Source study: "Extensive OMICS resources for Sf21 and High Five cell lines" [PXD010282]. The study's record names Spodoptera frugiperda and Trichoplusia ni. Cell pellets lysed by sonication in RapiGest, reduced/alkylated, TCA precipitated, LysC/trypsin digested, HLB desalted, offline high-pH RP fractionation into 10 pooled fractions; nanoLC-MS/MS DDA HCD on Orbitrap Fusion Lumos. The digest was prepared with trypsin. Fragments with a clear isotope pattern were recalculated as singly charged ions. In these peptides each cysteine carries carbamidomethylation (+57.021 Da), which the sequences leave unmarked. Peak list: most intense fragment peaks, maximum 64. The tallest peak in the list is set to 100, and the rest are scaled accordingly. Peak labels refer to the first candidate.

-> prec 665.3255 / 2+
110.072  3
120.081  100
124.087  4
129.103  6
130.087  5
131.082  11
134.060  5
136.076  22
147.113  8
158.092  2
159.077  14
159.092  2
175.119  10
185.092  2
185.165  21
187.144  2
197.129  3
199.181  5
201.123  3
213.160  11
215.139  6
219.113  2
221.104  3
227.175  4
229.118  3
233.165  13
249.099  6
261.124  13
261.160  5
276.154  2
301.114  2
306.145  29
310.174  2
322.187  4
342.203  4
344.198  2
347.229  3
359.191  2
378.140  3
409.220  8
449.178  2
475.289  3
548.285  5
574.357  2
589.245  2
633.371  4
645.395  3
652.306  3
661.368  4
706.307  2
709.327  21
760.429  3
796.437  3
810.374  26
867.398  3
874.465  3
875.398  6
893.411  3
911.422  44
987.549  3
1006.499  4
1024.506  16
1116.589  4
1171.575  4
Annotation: 175.119 = y1, 322.187 = y2, 409.220 = y3, 652.306 = y5, 709.327 = y6, 810.374 = y7, 911.422 = y8, 1024.506 = y9, 1171.575 = y10, 159.077 = b2, 306.145 = b3, 158.092 = y1-NH3, 893.411 = y8-H2O, 1006.499 = y9-H2O, 131.082 = a2, 187.144 = int. LT-CO, 197.129 = int. LT-H2O, 215.139 = int. LT, 219.113 = int. AF, 233.165 = int. FL-CO, 261.160 = int. FL, 301.114 = int. GNE, 120.081 = imm(F)
Top hit: SAFLTTGNESFR 99%
PTMs: none
Formula: C58H88N16O20
Calculated mass: 1328.6361 Da
Mass error: +0.3 ppm
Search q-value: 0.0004
Precursor neutral mass: 1328.636 Da
Order not shown by the fragments: S1-A2, N8-E9